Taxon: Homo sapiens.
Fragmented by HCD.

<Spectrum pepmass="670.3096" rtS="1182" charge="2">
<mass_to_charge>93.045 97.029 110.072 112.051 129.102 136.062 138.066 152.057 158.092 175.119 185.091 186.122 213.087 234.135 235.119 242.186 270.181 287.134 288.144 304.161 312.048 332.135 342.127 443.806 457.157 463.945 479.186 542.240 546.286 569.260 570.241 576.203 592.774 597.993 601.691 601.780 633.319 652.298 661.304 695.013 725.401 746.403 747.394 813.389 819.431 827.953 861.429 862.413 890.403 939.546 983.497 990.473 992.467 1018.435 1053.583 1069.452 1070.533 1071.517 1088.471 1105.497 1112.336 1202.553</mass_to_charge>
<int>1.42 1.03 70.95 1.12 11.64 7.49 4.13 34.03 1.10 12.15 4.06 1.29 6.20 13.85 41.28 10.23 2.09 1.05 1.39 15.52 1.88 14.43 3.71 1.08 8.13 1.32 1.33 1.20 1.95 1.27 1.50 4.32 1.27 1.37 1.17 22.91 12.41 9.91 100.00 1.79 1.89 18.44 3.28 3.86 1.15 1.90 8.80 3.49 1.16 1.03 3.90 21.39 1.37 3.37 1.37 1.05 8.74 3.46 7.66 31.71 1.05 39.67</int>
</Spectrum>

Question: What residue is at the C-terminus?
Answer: It is arginine (R).

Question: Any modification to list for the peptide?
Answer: No, none to report.

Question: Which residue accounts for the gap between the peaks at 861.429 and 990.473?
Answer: The gap is 129.044, which matches glutamate (E), residue mass 129.043.

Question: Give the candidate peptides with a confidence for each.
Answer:
1. HPDEDISLEER, probability 99%

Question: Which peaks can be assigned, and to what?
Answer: 661.30 is precursor-H2O++; 110.07 is imm. H; 235.12 is b2; 1202.55 is y10; 1105.50 is y9; 601.78 is y10++; 990.47 is y8; 746.40 is y6; 304.16 is y2; 332.14 is b3-H2O; 633.32 is y5; 175.12 is y1; 861.43 is y7; 457.16 is int. PDED; 1088.47 is y9-NH3; 213.09 is int. PD; 576.20 is b5-H2O; 185.09 is int. PD-CO; 342.13 is int. PDE; 546.29 is y4; 570.24 is int. PDEDI; 479.19 is b4; 592.77 is y10-H2O++; 158.09 is y1-NH3; 287.13 is y2-NH3

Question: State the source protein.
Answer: BUB3-interacting and GLEBS motif-containing protein ZNF207 (ZNF207, O43670), residues 365 to 375.